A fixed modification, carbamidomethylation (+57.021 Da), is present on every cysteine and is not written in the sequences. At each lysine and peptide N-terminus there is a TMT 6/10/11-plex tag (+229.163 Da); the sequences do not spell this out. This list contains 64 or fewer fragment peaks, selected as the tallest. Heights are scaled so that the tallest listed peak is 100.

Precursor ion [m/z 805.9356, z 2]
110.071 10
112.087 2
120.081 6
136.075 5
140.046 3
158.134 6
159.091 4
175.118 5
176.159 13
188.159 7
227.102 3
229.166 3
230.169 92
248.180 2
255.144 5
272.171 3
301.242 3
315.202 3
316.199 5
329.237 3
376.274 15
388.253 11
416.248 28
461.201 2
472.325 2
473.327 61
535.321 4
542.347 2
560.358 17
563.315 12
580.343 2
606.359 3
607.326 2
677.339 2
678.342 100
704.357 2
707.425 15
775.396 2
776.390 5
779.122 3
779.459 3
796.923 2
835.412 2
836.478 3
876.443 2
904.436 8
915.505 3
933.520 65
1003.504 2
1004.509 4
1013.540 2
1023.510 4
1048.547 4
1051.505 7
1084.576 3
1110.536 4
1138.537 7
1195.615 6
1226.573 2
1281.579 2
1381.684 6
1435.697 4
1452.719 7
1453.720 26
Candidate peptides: {"WFDPEFSPK": "99%"}
Mods: only the fixed ones; Molecular formula: C73[13C]8H113N13[15N]2O19; Theoretical neutral mass: 1609.8546 Da; Matched intensity: 75%; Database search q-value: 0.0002; From protein: Metaxin glutathione S-transferase domain-containing protein (NEMVEDRAFT_v1g248646, A7T341); Precursor neutral mass: 1609.857 Da; Order not shown by the fragments: none
Identified fragments: 376.274 is y(1)+ +K | 473.327 is y(2)+ +P | 560.358 is y(3)+ +S | 707.425 is y(4)+ +F | 933.520 is y(6)+ +PE | 1048.547 is y(7)+ +D | 1195.615 is y(8)+ +F | 416.248 is b(1)+ +W | 563.315 is b(2)+ +F | 678.342 is b(3)+ +D | 775.396 is b(4)+ +P | 904.436 is b(5)+ +E | 1051.505 is b(6)+ +F | 1138.537 is b(7)+ +S | 542.347 is y(3)-H2O+ | 915.505 is y(6)-H2O+ | 388.253 is a(1)+ | 535.321 is a(2)+ | 876.443 is a(5)+ | 1023.510 is a(6)+ | 1110.536 is a(7)+ | 796.923 is parent-H2O++ | 227.102 is int(PE) | 461.201 is int(PEFS) | 120.081 is imm(F) | 159.091 is imm(W) | 230.169 is tag ion

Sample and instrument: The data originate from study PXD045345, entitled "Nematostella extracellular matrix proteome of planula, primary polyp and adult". This one is from Nematostella vectensis. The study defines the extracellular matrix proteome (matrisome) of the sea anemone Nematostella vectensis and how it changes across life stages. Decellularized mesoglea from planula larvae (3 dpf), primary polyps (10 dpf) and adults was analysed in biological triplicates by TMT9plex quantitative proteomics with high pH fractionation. Recorded for this sample: material: decellularized mesoglea (extracellular matrix). Cleaved with trypsin. Note that the instrument was Q Exactive.